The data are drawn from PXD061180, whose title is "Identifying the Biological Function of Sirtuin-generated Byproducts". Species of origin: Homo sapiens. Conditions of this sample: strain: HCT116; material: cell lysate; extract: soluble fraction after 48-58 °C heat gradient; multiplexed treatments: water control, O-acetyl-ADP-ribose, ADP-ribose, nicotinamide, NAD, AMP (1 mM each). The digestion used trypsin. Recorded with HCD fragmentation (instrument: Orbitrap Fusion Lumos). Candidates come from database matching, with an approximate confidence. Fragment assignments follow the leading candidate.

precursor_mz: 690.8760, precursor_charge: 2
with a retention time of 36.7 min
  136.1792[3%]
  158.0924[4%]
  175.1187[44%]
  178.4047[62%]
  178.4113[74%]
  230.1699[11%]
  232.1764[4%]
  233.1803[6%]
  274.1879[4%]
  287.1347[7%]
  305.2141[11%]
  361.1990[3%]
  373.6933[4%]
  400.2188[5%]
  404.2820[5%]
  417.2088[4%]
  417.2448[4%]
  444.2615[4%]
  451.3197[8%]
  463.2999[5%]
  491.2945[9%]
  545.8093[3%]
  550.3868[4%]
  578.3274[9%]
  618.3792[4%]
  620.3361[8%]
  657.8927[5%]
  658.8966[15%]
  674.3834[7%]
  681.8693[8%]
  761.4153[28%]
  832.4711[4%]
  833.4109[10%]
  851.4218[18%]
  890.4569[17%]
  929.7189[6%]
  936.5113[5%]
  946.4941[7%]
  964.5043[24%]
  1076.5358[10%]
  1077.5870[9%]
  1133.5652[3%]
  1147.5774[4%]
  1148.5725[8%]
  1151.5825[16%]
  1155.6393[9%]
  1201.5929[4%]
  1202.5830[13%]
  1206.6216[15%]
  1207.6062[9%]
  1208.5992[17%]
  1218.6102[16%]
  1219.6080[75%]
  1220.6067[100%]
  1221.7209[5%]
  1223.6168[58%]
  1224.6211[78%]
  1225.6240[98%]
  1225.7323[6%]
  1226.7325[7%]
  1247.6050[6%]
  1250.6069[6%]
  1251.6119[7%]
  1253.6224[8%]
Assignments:
158.0924,y1-NH3
175.1187,y1
287.1347,y2-NH3
305.2141,whole tag
400.2188,y3-NH3
417.2448,y3
463.2999,a1
491.2945,b1
620.3361,b2
674.3834,y6
681.8693,prec-H2O 2+
761.4153,y7
833.4109,b5-H2O
851.4218,b5
890.4569,y8
936.5113,a6
946.4941,b6-H2O
964.5043,b6
1077.5870,b7
1206.6216,b8
Leading candidate: [TMTpro]-WESGSLLER
Estimated confidence: 99%
Modified residues: a TMTpro tag on the N-terminus; Molecular formula: C55[13C]7H98N14[15N]2O19; Theoretical neutral mass: 1379.7370 Da; Precursor mass error: +0.3 ppm; Matched intensity: 23%; Bond coverage: 7 of 8; Taxon: Homo sapiens; Stretches of unproven order: G4-S5